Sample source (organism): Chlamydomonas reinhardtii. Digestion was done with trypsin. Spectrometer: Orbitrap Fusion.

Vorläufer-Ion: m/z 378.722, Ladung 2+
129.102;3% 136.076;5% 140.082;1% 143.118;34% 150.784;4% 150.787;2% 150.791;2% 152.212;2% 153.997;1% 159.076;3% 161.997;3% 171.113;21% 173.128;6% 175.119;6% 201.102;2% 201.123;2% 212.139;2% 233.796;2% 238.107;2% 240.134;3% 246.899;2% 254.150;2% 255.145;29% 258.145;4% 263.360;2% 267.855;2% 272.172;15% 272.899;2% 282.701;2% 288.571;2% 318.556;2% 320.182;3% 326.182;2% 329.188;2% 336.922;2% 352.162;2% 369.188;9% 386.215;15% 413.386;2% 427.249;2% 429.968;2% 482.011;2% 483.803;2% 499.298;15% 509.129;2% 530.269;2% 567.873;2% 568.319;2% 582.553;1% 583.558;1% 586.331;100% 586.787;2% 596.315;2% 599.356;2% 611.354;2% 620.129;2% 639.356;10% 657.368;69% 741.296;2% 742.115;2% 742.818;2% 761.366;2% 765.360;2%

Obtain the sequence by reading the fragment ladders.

Converting the precursor at m/z 378.722 (2+) to neutral mass gives 755.429 Da.

Start at 19.018 (water plus a proton) and follow the y series from the C-terminus:
y1 175.119: +156.101 = R
y2 272.172: +97.053 = P
y3 386.215: +114.043 = N
y4 499.298: +113.083 = L/I
y5 586.331: +87.033 = S
y6 657.368: +71.037 = A
Subtracting the last y ion from MH+: 99.07 = V

The b series goes from the N-terminus, and its starting value is a proton (1.007):
b2 171.113: +170.106 = a mass that would fit A + V, or G + L/I
b3 258.145: +87.032 = S

VASLNPR is the matched peptide, and its calculated mass is 755.429 Da. The masses do not tell L from I, so that choice is not read from the ladders.

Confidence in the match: very strong
Fragment ions: 143.118 [a_2]; 159.076 [internal-AS]; 171.113 [b_2]; 173.128 [internal-SL-CO]; 175.119 [y_1]; 201.123 [internal-SL]; 240.134 [b_3-H2O]; 255.145 [y_2-NH3]; 258.145 [b_3]; 272.172 [y_2]; 320.182 [y_6-H2O 2+]; 329.188 [y_6 2+]; 369.188 [y_3-NH3]; 386.215 [y_3]; 499.298 [y_4]; 568.319 [y_5-H2O]; 586.331 [y_5]; 639.356 [y_6-H2O]; 657.368 [y_6]